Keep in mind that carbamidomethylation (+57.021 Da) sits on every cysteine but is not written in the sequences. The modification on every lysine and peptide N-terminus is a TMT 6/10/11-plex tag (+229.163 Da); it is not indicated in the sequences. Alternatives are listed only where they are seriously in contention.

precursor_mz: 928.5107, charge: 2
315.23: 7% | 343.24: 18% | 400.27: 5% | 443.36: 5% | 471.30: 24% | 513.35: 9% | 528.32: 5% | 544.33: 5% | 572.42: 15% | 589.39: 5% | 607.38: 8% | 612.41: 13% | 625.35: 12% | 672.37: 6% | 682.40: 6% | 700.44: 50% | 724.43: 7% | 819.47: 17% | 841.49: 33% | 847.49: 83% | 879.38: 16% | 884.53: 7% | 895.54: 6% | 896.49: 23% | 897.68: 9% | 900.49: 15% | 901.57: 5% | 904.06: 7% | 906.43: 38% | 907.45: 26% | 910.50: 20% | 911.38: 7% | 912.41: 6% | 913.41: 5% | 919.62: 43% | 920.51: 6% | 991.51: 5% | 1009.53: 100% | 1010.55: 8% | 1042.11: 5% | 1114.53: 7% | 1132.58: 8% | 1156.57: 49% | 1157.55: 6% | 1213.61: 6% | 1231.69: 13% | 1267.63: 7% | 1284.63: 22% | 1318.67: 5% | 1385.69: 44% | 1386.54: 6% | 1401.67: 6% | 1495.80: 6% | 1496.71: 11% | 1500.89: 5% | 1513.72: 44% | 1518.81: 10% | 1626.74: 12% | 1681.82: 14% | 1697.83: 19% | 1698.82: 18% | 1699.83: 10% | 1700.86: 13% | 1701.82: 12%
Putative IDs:
  LQTQFPSTVSTVYR, 99%
Molecular formula: C81[13C]4H135N20[15N]O25; Calculated monoisotopic mass: 1855.0043 Da; Precursor mass error: +1.4 ppm; Intensity explained: 66%; Bond coverage: 10 of 13; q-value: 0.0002; Protein: Cytoplasmic tRNA 2-thiolation protein 2 (CTU2, Q2VPK5); Order not shown by the fragments: P6-T8, T11-V12
Fragment ions: 1009.53 = y9+, 847.49 = b5+, 700.44 = b4+, 1156.57 = y10+, 1513.72 = y13+, 1385.69 = y12+, 919.62 = parent-H2O++, 471.30 = b2+, 1284.63 = y11+, 343.24 = b1+, 819.47 = a5+, 572.42 = b3+, 1681.82 = b13+, 1231.69 = b9+, 625.35 = y5+, 1496.71 = y13-NH3+, 1518.81 = b12+, 1010.55 = y9+ isotope, 607.38 = y5-H2O+, 1132.58 = b8+, 724.43 = y6+, 1267.63 = y11-NH3+, 315.23 = a1+, 1114.53 = b8-H2O+, 672.37 = a4+, 1213.61 = b9-H2O+, 1495.80 = y13-H2O+, 1386.54 = y12+ isotope, 682.40 = b4-H2O+, 1157.55 = y10+ isotope, 1401.67 = b11-H2O+, 895.54 = y8-NH3+, 544.33 = a3+, 1318.67 = b10+, 1500.89 = b12-H2O+, 443.36 = a2+, 991.51 = y9-H2O+

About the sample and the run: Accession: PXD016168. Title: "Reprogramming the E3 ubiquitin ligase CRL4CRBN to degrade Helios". The sample was obtained from Homo sapiens. Sample conditions: run type: fraction series; strain: Jurkat; material: cells; health: T-cell acute lymphoblastic leukemia cell line; time: 4 hours; tmt channels: vehicle (DMSO) x3, ALV1 1 µM, ALV2 1 µM; fraction: 1. enzyme=trypsin. Fragmentation: CID; instrument: Orbitrap Fusion Lumos. Fragment tolerance: 0.5 m/z.